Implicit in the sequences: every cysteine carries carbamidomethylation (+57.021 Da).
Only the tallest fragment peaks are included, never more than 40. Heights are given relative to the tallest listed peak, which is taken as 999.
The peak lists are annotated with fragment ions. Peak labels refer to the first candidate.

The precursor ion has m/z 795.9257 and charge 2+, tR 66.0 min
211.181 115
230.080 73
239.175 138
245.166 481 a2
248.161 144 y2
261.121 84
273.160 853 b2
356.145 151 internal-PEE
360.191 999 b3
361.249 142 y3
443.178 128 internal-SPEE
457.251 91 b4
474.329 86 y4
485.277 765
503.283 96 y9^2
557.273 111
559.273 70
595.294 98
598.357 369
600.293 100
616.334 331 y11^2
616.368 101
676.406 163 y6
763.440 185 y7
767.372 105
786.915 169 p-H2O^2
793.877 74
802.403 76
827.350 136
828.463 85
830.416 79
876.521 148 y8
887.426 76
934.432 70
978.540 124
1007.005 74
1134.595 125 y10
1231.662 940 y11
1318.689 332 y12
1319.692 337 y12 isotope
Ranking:
1. (+26.02)-VFSPEEISAMILTK	0.85
2. anything else	0.15
Mods: an acetaldehyde adduct on the N-terminus
Share of listed intensity explained: 67%
Cleavages seen: 10 of 13
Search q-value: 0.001
Precursor neutral mass: 1589.837 Da
Order not shown by the fragments: V1-F2, A9-M10, T13-K14

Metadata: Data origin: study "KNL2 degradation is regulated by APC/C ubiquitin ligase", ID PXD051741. Organism of origin: Arabidopsis thaliana. Experimental condition: extract: IgG bead affinity purification, in-gel tryptic digest. The protease here was trypsin. Instrument used: maXis.